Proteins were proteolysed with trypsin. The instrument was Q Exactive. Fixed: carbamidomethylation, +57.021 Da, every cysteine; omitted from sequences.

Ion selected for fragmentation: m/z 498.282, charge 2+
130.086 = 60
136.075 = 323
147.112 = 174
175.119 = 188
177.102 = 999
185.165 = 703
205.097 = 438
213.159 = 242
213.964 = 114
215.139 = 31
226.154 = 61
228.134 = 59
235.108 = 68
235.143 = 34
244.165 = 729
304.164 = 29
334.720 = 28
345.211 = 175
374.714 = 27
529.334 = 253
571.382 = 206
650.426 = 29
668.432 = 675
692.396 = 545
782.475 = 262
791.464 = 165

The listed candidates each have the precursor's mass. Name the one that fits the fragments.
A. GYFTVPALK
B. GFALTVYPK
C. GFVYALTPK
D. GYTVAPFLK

GFVYALTPK, choice C.

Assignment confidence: 99%
Peaks accounted for:
  177.10 a2
  244.17 y2
  692.40 y6
  205.10 b2
  136.08 immonium Y
  529.33 y5
  345.21 y3
  147.11 y1
  791.46 y7
  235.11 int. YA
  226.15 y2-H2O
  130.09 y1-NH3
  215.14 int. LT
  304.16 b3